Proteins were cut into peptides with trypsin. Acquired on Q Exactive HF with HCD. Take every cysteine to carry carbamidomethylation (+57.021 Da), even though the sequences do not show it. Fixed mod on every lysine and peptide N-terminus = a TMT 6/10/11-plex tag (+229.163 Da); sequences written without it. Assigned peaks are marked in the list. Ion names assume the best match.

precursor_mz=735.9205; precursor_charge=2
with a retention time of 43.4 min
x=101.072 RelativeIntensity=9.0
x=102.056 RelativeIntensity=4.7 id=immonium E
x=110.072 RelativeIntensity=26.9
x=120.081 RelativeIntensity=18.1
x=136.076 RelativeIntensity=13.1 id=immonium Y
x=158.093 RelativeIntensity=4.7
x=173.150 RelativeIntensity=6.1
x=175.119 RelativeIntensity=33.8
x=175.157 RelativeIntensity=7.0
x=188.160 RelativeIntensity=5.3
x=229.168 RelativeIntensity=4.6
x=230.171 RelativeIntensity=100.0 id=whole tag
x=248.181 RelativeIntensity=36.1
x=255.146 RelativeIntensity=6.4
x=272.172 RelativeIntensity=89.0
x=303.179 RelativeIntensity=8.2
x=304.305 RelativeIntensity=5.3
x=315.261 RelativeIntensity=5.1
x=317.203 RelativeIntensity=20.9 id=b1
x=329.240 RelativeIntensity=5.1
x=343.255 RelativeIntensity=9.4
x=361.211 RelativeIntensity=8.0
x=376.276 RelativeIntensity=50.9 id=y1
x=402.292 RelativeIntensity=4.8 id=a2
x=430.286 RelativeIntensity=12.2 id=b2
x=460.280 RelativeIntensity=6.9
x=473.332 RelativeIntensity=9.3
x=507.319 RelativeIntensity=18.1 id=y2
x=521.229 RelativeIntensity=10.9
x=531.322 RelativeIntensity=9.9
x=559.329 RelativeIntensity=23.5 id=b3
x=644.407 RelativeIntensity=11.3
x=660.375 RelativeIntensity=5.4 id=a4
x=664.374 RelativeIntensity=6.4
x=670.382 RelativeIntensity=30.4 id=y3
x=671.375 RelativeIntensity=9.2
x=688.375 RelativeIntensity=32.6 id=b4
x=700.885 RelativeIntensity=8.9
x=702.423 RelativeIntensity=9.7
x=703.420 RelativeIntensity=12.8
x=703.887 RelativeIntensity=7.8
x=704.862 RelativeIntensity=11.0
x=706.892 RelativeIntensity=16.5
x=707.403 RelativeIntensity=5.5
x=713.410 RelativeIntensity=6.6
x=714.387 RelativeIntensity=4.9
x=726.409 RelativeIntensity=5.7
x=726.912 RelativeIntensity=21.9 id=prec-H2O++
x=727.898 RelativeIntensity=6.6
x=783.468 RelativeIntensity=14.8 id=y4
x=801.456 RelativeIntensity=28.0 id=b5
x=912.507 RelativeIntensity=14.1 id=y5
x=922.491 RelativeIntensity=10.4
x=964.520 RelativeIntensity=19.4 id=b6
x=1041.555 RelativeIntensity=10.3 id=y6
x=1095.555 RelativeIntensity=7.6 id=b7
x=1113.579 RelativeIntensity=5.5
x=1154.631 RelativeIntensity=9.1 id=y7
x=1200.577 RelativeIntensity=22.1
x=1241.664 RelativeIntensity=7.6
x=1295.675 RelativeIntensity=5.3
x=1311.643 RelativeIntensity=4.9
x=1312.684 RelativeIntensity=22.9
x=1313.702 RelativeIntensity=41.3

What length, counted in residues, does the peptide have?
8 amino acid residues.

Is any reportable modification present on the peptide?
No modification to report.

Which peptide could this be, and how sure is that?
SLEEIYMK (0.99)

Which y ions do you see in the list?
y1, y2, y3, y4, y5, y6 and y7.